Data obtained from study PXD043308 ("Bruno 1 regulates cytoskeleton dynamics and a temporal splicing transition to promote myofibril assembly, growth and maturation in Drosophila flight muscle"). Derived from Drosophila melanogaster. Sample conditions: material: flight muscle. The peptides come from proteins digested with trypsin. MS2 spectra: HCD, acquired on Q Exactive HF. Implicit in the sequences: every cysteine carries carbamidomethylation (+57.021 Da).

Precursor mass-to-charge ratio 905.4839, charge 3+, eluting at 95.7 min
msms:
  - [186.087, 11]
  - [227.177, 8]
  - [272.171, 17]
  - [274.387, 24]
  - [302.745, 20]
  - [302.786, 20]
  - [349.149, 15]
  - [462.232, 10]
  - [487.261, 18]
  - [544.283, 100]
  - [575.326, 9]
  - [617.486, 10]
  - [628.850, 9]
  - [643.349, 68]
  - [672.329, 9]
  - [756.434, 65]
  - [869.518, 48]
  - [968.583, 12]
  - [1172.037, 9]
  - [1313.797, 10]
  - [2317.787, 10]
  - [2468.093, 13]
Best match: ANYLLNSTIAGLEEADAVLLVGTNPR
Probability correct: 90%
Monoisotopic mass: 2713.4287 Da
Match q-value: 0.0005
Neutral mass: 2713.430 Da
Assigned peaks: b2 (186.09), y2 (272.17), b3 (349.15), b4 (462.23), y4 (487.26), y5 (544.28), y6 (643.35), b6-NH3 (672.33), y7 (756.43), y8 (869.52), y9 (968.58)